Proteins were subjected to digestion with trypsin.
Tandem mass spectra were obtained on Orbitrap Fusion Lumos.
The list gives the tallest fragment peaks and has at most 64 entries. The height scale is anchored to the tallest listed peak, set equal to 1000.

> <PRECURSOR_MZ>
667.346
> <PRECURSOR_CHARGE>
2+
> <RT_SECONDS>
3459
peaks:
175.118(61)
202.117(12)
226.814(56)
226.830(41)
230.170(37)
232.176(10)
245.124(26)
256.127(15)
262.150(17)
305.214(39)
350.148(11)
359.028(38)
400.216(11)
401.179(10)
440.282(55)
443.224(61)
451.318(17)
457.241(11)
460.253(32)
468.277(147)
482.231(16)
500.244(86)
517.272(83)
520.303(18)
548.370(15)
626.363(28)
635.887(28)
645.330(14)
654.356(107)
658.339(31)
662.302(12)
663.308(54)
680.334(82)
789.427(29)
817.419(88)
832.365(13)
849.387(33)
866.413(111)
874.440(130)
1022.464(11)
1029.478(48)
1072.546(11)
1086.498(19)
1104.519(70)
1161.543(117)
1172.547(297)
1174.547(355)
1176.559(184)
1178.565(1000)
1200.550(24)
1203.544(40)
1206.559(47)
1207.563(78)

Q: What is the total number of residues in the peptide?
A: The peptide has 8 residues.

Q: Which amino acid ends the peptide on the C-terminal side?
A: R (arginine).

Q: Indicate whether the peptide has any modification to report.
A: Yes. Modification entry: a TMTpro tag on the N-terminus.

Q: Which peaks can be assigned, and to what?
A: y1 +R at 175.12 | y2 +S at 262.15 | y4 +PT at 460.25 | y5 +G at 517.27 | y6 +Y at 680.33 | y7 +W at 866.41 | b1 +(+304.21)-Y at 468.28 | b2 +W at 654.36 | b3 +Y at 817.42 | b4 +G at 874.44 | b6 +PT at 1072.55 | y2-NH3 at 245.12 | y4-NH3 at 443.22 | y5-NH3 at 500.24 | y6-NH3 at 663.31 | y7-NH3 at 849.39 | a1 at 440.28 | a2 at 626.36 | a3 at 789.43 | parent-H2O^2+ at 658.34 | int GPT at 256.13 | tag ion at 305.21

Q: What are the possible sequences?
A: (+304.21)-YWYGPTSR (0.99)

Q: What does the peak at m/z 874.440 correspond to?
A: The ion b4 accounts for m/z 874.440: the first 4 residues (YWYG), charge 1+.

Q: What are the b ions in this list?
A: b1, b2, b3, b4 and b6.

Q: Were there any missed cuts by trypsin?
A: The peptide contains none.